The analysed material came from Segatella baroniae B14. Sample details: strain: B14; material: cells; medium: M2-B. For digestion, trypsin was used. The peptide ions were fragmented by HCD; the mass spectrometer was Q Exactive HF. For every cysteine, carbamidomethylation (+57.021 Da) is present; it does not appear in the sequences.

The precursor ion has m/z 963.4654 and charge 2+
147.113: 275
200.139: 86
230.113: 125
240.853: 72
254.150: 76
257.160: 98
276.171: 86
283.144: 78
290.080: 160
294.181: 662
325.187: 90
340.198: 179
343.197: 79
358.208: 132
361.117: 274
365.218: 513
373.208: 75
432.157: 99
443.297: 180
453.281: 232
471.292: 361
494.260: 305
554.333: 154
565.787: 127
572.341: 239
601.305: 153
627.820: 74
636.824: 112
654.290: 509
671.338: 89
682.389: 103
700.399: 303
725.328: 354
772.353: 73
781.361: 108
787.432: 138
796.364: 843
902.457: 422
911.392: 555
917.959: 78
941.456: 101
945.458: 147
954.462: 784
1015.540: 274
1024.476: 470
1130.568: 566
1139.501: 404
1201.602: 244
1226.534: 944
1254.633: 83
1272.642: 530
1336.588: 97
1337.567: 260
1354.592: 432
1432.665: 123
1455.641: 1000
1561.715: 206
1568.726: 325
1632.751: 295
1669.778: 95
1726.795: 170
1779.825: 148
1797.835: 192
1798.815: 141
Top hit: KAGTLTQSDIDAACEAFK (secure)
Chemical formula: C81H132N22O30S; Precursor mass error: -2.0 ppm; Matched intensity: 95%; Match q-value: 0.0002; Source protein: Putative lipoprotein (PBR_0668, D8DZR1); Order taken from the database: none
Assignments: 147.113 is y(1), 294.181 is y(2), 365.218 is y(3), 494.260 is y(4), 654.290 is y(5), 725.328 is y(6), 796.364 is y(7), 911.392 is y(8), 1024.476 is y(9), 1139.501 is y(10), 1226.534 is y(11), 1354.592 is y(12), 1455.641 is y(13), 1568.726 is y(14), 1669.778 is y(15), 1726.795 is y(16), 1797.835 is y(17), 200.139 is b(2), 257.160 is b(3), 358.208 is b(4), 471.292 is b(5), 572.341 is b(6), 700.399 is b(7), 787.432 is b(8), 902.457 is b(9), 1015.540 is b(10), 1130.568 is b(11), 565.787 is b(11)^2, 1201.602 is b(12), 601.305 is b(12)^2, 1272.642 is b(13), 636.824 is b(13)^2, 1432.665 is b(14), 1561.715 is b(15), 781.361 is b(15)^2, 1632.751 is b(16), 1779.825 is b(17), 276.171 is y(2)-18, 1336.588 is y(12)-18, 1337.567 is y(12)-17, 340.198 is b(4)-18, 453.281 is b(5)-18, 554.333 is b(6)-18, 682.389 is b(7)-18, 1254.633 is b(13)-18, 627.820 is b(13)-18^2, 772.353 is b(15)-18^2, 443.297 is a(5), 954.462 is p-18^2, 230.113 is TQ internal, 290.080 is CE internal, 325.187 is LTQ-18 internal, 343.197 is LTQ internal, 361.117 is ACE internal, 373.208 is GTLT internal, 432.157 is AACE internal